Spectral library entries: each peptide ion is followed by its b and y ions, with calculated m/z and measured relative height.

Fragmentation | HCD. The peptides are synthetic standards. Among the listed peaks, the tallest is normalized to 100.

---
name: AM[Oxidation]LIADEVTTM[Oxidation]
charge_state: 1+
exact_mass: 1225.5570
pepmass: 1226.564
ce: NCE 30
peakList:
  - mz: 166.053
    intensity: 22
    ann: "y1"
  - mz: 219.080
    intensity: 56
    ann: "b2"
  - mz: 267.101
    intensity: 28
    ann: "y2"
  - mz: 332.164
    intensity: 100
    ann: "b3"
  - mz: 368.149
    intensity: 23
    ann: "y3"
  - mz: 445.248
    intensity: 36
    ann: "b4"
  - mz: 467.217
    intensity: 9
    ann: "y4"
  - mz: 631.312
    intensity: 11
    ann: "b6"
  - mz: 760.355
    intensity: 27
    ann: "b7"
  - mz: 859.423
    intensity: 11
    ann: "b8"

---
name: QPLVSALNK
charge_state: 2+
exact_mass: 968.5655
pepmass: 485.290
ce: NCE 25
peakList:
  - mz: 147.113
    intensity: 6
    ann: "y1"
  - mz: 226.119
    intensity: 4
    ann: "b2"
  - mz: 261.156
    intensity: 12
    ann: "y2"
  - mz: 316.192
    intensity: 2
    ann: "y6^2+"
  - mz: 339.203
    intensity: 2
    ann: "b3"
  - mz: 372.734
    intensity: 7
    ann: "y7^2+"
  - mz: 374.240
    intensity: 7
    ann: "y3"
  - mz: 445.277
    intensity: 14
    ann: "y4"
  - mz: 532.309
    intensity: 100
    ann: "y5"
  - mz: 631.377
    intensity: 24
    ann: "y6"
  - mz: 744.461
    intensity: 24
    ann: "y7"
  - mz: 823.467
    intensity: 2
    ann: "b8"
  - mz: 841.514
    intensity: 1
    ann: "y8"

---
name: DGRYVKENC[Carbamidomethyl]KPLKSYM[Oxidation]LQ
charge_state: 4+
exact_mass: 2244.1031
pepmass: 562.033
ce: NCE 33
peakList:
  - mz: 147.076
    intensity: 100
    ann: "y1"
  - mz: 260.160
    intensity: 14
    ann: "y2"
  - mz: 329.157
    intensity: 4
    ann: "b3"
  - mz: 407.196
    intensity: 1
    ann: "y3"
  - mz: 417.536
    intensity: 3
    ann: "b10^3+"
  - mz: 424.717
    intensity: 5
    ann: "b7^2+"
  - mz: 449.887
    intensity: 3
    ann: "b11^3+"
  - mz: 481.738
    intensity: 34
    ann: "b8^2+"
  - mz: 487.582
    intensity: 2
    ann: "b12^3+"
  - mz: 492.220
    intensity: 3
    ann: "b4"
  - mz: 498.265
    intensity: 5
    ann: "y8^2+"
  - mz: 530.280
    intensity: 7
    ann: "b13^3+"
  - mz: 552.281
    intensity: 1
    ann: "y13^3+"
  - mz: 559.291
    intensity: 4
    ann: "b14^3+"
  - mz: 570.259
    intensity: 2
    ann: "y4"
  - mz: 585.304
    intensity: 1
    ann: "y14^3+"
  - mz: 591.289
    intensity: 15
    ann: "b5"
  - mz: 613.645
    intensity: 6
    ann: "b15^3+"
  - mz: 625.801
    intensity: 34
    ann: "b10^2+"
  - mz: 642.328
    intensity: 8
    ann: "y10^2+"
  - mz: 662.657
    intensity: 18
    ann: "b16^3+"
  - mz: 691.692
    intensity: 7
    ann: "y16^3+"
  - mz: 700.352
    intensity: 13
    ann: "b17^3+"
  - mz: 719.383
    intensity: 6
    ann: "b6"
  - mz: 730.869
    intensity: 6
    ann: "b12^2+"
  - mz: 794.917
    intensity: 5
    ann: "b13^2+"
  - mz: 848.426
    intensity: 3
    ann: "b7"
  - mz: 962.469
    intensity: 2
    ann: "b8"
  - mz: 995.523
    intensity: 1
    ann: "y8"

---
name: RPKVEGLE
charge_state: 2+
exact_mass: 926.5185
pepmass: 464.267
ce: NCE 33
peakList:
  - mz: 148.060
    intensity: 100
    ann: "y1"
  - mz: 254.161
    intensity: 25
    ann: "b2"
  - mz: 261.145
    intensity: 22
    ann: "y2"
  - mz: 305.687
    intensity: 5
    ann: "b5^2+"
  - mz: 318.166
    intensity: 4
    ann: "y3"
  - mz: 334.198
    intensity: 11
    ann: "b6^2+"
  - mz: 382.256
    intensity: 18
    ann: "b3"
  - mz: 390.740
    intensity: 21
    ann: "b7^2+"
  - mz: 481.325
    intensity: 24
    ann: "b4"
  - mz: 610.367
    intensity: 45
    ann: "b5"
  - mz: 667.389
    intensity: 65
    ann: "b6"
  - mz: 771.425
    intensity: 4
    ann: "y7"
  - mz: 780.473
    intensity: 42
    ann: "b7"

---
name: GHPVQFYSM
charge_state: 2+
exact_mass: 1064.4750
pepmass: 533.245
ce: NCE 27
peakList:
  - mz: 150.058
    intensity: 61
    ann: "y1"
  - mz: 195.088
    intensity: 20
    ann: "b2"
  - mz: 237.090
    intensity: 100
    ann: "y2"
  - mz: 260.137
    intensity: 2
    ann: "b5^2+"
  - mz: 333.672
    intensity: 6
    ann: "b6^2+"
  - mz: 391.209
    intensity: 9
    ann: "b4"
  - mz: 400.154
    intensity: 7
    ann: "y3"
  - mz: 415.203
    intensity: 4
    ann: "b7^2+"
  - mz: 458.719
    intensity: 10
    ann: "b8^2+"
  - mz: 519.267
    intensity: 26
    ann: "b5"
  - mz: 666.336
    intensity: 70
    ann: "b6"
  - mz: 829.399
    intensity: 71
    ann: "b7"
  - mz: 916.431
    intensity: 27
    ann: "b8"

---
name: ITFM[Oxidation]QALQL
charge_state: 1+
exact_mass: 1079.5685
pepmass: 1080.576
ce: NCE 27
peakList:
  - mz: 509.243
    intensity: 11
    ann: "b4"
  - mz: 572.340
    intensity: 12
    ann: "y5"
  - mz: 637.301
    intensity: 22
    ann: "b5"
  - mz: 708.339
    intensity: 100
    ann: "b6"
  - mz: 719.376
    intensity: 9
    ann: "y6"
  - mz: 821.423
    intensity: 61
    ann: "b7"
  - mz: 866.444
    intensity: 7
    ann: "y7"
  - mz: 949.481
    intensity: 55
    ann: "b8"

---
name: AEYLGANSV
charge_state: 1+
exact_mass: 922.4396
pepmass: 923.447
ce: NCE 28
peakList:
  - mz: 201.087
    intensity: 24
    ann: "b2"
  - mz: 205.118
    intensity: 5
    ann: "y2"
  - mz: 319.161
    intensity: 12
    ann: "y3"
  - mz: 364.150
    intensity: 100
    ann: "b3"
  - mz: 447.220
    intensity: 18
    ann: "y5"
  - mz: 477.234
    intensity: 15
    ann: "b4"
  - mz: 534.256
    intensity: 29
    ann: "b5"
  - mz: 560.304
    intensity: 32
    ann: "y6"
  - mz: 605.293
    intensity: 41
    ann: "b6"
  - mz: 719.336
    intensity: 11
    ann: "b7"
  - mz: 723.367
    intensity: 17
    ann: "y7"
  - mz: 806.368
    intensity: 18
    ann: "b8"

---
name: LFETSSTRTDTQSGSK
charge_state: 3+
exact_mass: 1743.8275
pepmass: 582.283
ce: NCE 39
peakList:
  - mz: 147.113
    intensity: 100
    ann: "y1"
  - mz: 234.145
    intensity: 49
    ann: "y2"
  - mz: 261.160
    intensity: 39
    ann: "b2"
  - mz: 291.166
    intensity: 50
    ann: "y3"
  - mz: 378.198
    intensity: 54
    ann: "y4"
  - mz: 461.735
    intensity: 6
    ann: "b8^2+"
  - mz: 490.244
    intensity: 5
    ann: "y9^2+"
  - mz: 540.768
    intensity: 7
    ann: "y10^2+"
  - mz: 584.284
    intensity: 16
    ann: "y11^2+"
  - mz: 607.305
    intensity: 33
    ann: "y6"
  - mz: 627.800
    intensity: 39
    ann: "y12^2+"
  - mz: 678.323
    intensity: 81
    ann: "y13^2+"
  - mz: 722.332
    intensity: 12
    ann: "y7"
  - mz: 742.845
    intensity: 98
    ann: "y14^2+"
  - mz: 816.379
    intensity: 37
    ann: "y15^2+"
  - mz: 823.379
    intensity: 13
    ann: "y8"
  - mz: 979.480
    intensity: 12
    ann: "y9"
  - mz: 1080.528
    intensity: 9
    ann: "y10"
  - mz: 1167.560
    intensity: 11
    ann: "y11"
  - mz: 1254.592
    intensity: 14
    ann: "y12"
  - mz: 1355.640
    intensity: 8
    ann: "y13"

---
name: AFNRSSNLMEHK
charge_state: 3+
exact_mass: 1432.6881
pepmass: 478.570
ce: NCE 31
peakList:
  - mz: 147.113
    intensity: 24
    ann: "y1"
  - mz: 207.111
    intensity: 2
    ann: "y3^2+"
  - mz: 219.113
    intensity: 14
    ann: "b2"
  - mz: 245.132
    intensity: 2
    ann: "b4^2+"
  - mz: 272.631
    intensity: 2
    ann: "y4^2+"
  - mz: 284.172
    intensity: 41
    ann: "y2"
  - mz: 329.173
    intensity: 6
    ann: "y5^2+"
  - mz: 389.186
    intensity: 2
    ann: "b7^2+"
  - mz: 413.214
    intensity: 15
    ann: "y3"
  - mz: 429.711
    intensity: 2
    ann: "y7^2+"
  - mz: 445.728
    intensity: 4
    ann: "b8^2+"
  - mz: 473.227
    intensity: 4
    ann: "y8^2+"
  - mz: 489.257
    intensity: 5
    ann: "b4"
  - mz: 511.248
    intensity: 5
    ann: "b9^2+"
  - mz: 544.255
    intensity: 64
    ann: "y4"
  - mz: 551.277
    intensity: 7
    ann: "y9^2+"
  - mz: 576.289
    intensity: 7
    ann: "b5"
  - mz: 608.299
    intensity: 100
    ann: "y10^2+"
  - mz: 657.339
    intensity: 19
    ann: "y5"
  - mz: 663.321
    intensity: 13
    ann: "b6"
  - mz: 681.833
    intensity: 58
    ann: "y11^2+"
  - mz: 771.382
    intensity: 7
    ann: "y6"
  - mz: 777.364
    intensity: 53
    ann: "b7"
  - mz: 858.414
    intensity: 2
    ann: "y7"
  - mz: 890.448
    intensity: 8
    ann: "b8"
  - mz: 1150.531
    intensity: 3
    ann: "b10"

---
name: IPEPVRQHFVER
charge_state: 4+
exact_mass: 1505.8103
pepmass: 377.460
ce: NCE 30
peakList:
  - mz: 175.119
    intensity: 13
    ann: "y1"
  - mz: 304.162
    intensity: 3
    ann: "y2"
  - mz: 389.884
    intensity: 10
    ann: "y9^3+"
  - mz: 403.230
    intensity: 5
    ann: "y3"
  - mz: 465.249
    intensity: 3
    ann: "y11^3+"
  - mz: 486.262
    intensity: 2
    ann: "y7^2+"
  - mz: 535.796
    intensity: 3
    ann: "y8^2+"
  - mz: 536.308
    intensity: 2
    ann: "b5"
  - mz: 550.298
    intensity: 6
    ann: "y4"
  - mz: 584.323
    intensity: 100
    ann: "y9^2+"
  - mz: 648.844
    intensity: 16
    ann: "y10^2+"
  - mz: 687.357
    intensity: 2
    ann: "y5"
  - mz: 815.416
    intensity: 2
    ann: "y6"

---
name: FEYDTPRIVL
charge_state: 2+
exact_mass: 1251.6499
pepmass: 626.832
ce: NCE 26
peakList:
  - mz: 132.102
    intensity: 4
    ann: "y1"
  - mz: 231.170
    intensity: 3
    ann: "y2"
  - mz: 277.118
    intensity: 59
    ann: "b2"
  - mz: 440.182
    intensity: 5
    ann: "b3"
  - mz: 455.209
    intensity: 2
    ann: "b7^2+"
  - mz: 488.777
    intensity: 3
    ann: "y8^2+"
  - mz: 500.355
    intensity: 1
    ann: "y4"
  - mz: 511.751
    intensity: 7
    ann: "b8^2+"
  - mz: 555.209
    intensity: 4
    ann: "b4"
  - mz: 561.285
    intensity: 4
    ann: "b9^2+"
  - mz: 597.408
    intensity: 27
    ann: "y5"
  - mz: 656.256
    intensity: 3
    ann: "b5"
  - mz: 698.456
    intensity: 21
    ann: "y6"
  - mz: 813.483
    intensity: 32
    ann: "y7"
  - mz: 909.410
    intensity: 2
    ann: "b7"
  - mz: 976.546
    intensity: 100
    ann: "y8"
  - mz: 1022.494
    intensity: 7
    ann: "b8"
  - mz: 1105.589
    intensity: 10
    ann: "y9"
  - mz: 1121.563
    intensity: 5
    ann: "b9"

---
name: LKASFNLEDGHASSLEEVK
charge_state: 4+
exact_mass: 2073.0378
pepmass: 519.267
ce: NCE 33
peakList:
  - mz: 147.113
    intensity: 37
    ann: "y1"
  - mz: 242.186
    intensity: 12
    ann: "b2"
  - mz: 246.181
    intensity: 41
    ann: "y2"
  - mz: 309.179
    intensity: 5
    ann: "y5^2+"
  - mz: 313.223
    intensity: 5
    ann: "b3"
  - mz: 331.187
    intensity: 6
    ann: "b6^2+"
  - mz: 375.224
    intensity: 11
    ann: "y3"
  - mz: 400.255
    intensity: 5
    ann: "b4"
  - mz: 452.250
    intensity: 3
    ann: "b8^2+"
  - mz: 471.900
    intensity: 3
    ann: "y13^3+"
  - mz: 500.259
    intensity: 25
    ann: "y9^2+"
  - mz: 504.266
    intensity: 21
    ann: "y4"
  - mz: 509.764
    intensity: 3
    ann: "b9^2+"
  - mz: 528.770
    intensity: 23
    ann: "y10^2+"
  - mz: 547.324
    intensity: 14
    ann: "b5"
  - mz: 586.283
    intensity: 100
    ann: "y11^2+"
  - mz: 606.804
    intensity: 3
    ann: "b11^2+"
  - mz: 617.350
    intensity: 12
    ann: "y5"
  - mz: 650.804
    intensity: 77
    ann: "y12^2+"
  - mz: 654.325
    intensity: 8
    ann: "y18^3+"
  - mz: 661.367
    intensity: 49
    ann: "b6"
  - mz: 685.839
    intensity: 4
    ann: "b13^2+"
  - mz: 704.383
    intensity: 17
    ann: "y6"
  - mz: 707.346
    intensity: 42
    ann: "y13^2+"
  - mz: 764.368
    intensity: 10
    ann: "y14^2+"
  - mz: 774.451
    intensity: 5
    ann: "b7"
  - mz: 785.897
    intensity: 2
    ann: "b15^2+"
  - mz: 791.415
    intensity: 51
    ann: "y7"
  - mz: 850.418
    intensity: 3
    ann: "b16^2+"
  - mz: 862.452
    intensity: 50
    ann: "y8"
  - mz: 999.511
    intensity: 3
    ann: "y9"
  - mz: 1171.559
    intensity: 4
    ann: "y11"

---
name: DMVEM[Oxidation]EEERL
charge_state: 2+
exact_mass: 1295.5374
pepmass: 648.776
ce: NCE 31
peakList:
  - mz: 247.075
    intensity: 100
    ann: "b2"
  - mz: 288.203
    intensity: 18
    ann: "y2"
  - mz: 346.143
    intensity: 21
    ann: "b3"
  - mz: 411.687
    intensity: 11
    ann: "y6^2+"
  - mz: 417.246
    intensity: 17
    ann: "y3"
  - mz: 475.186
    intensity: 6
    ann: "b4"
  - mz: 476.208
    intensity: 4
    ann: "y7^2+"
  - mz: 525.742
    intensity: 14
    ann: "y8^2+"
  - mz: 546.288
    intensity: 25
    ann: "y4"
  - mz: 591.263
    intensity: 4
    ann: "y9^2+"
  - mz: 675.331
    intensity: 26
    ann: "y5"
  - mz: 822.366
    intensity: 47
    ann: "y6"
  - mz: 951.409
    intensity: 81
    ann: "y7"
  - mz: 1050.477
    intensity: 35
    ann: "y8"

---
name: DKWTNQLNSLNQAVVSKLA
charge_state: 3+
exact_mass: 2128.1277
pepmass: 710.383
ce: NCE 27
peakList:
  - mz: 203.139
    intensity: 31
    ann: "y2"
  - mz: 244.129
    intensity: 25
    ann: "b2"
  - mz: 331.234
    intensity: 27
    ann: "y3"
  - mz: 387.182
    intensity: 12
    ann: "b6^2+"
  - mz: 408.253
    intensity: 8
    ann: "y8^2+"
  - mz: 418.266
    intensity: 73
    ann: "y4"
  - mz: 430.208
    intensity: 10
    ann: "b3"
  - mz: 443.725
    intensity: 8
    ann: "b7^2+"
  - mz: 465.274
    intensity: 6
    ann: "y9^2+"
  - mz: 500.746
    intensity: 10
    ann: "b8^2+"
  - mz: 517.334
    intensity: 96
    ann: "y5"
  - mz: 531.256
    intensity: 23
    ann: "b4"
  - mz: 544.262
    intensity: 38
    ann: "b9^2+"
  - mz: 600.804
    intensity: 10
    ann: "b10^2+"
  - mz: 616.403
    intensity: 100
    ann: "y6"
  - mz: 645.299
    intensity: 12
    ann: "b5"
  - mz: 657.826
    intensity: 12
    ann: "b11^2+"
  - mz: 687.440
    intensity: 69
    ann: "y7"
  - mz: 721.855
    intensity: 65
    ann: "b12^2+"
  - mz: 757.373
    intensity: 67
    ann: "b13^2+"
  - mz: 773.358
    intensity: 29
    ann: "b6"
  - mz: 806.908
    intensity: 23
    ann: "b14^2+"
  - mz: 815.499
    intensity: 23
    ann: "y8"
  - mz: 856.442
    intensity: 8
    ann: "b15^2+"
  - mz: 886.442
    intensity: 25
    ann: "b7"
  - mz: 899.958
    intensity: 10
    ann: "b16^2+"
  - mz: 929.541
    intensity: 50
    ann: "y9"
  - mz: 943.510
    intensity: 4
    ann: "y17^2+"
  - mz: 964.005
    intensity: 8
    ann: "b17^2+"
  - mz: 1000.485
    intensity: 17
    ann: "b8"
  - mz: 1020.547
    intensity: 10
    ann: "b18^2+"
  - mz: 1042.625
    intensity: 6
    ann: "y10"
  - mz: 1087.517
    intensity: 25
    ann: "b9"
  - mz: 1129.658
    intensity: 10
    ann: "y11"
  - mz: 1200.601
    intensity: 21
    ann: "b10"
  - mz: 1243.700
    intensity: 6
    ann: "y12"
  - mz: 1314.644
    intensity: 6
    ann: "b11"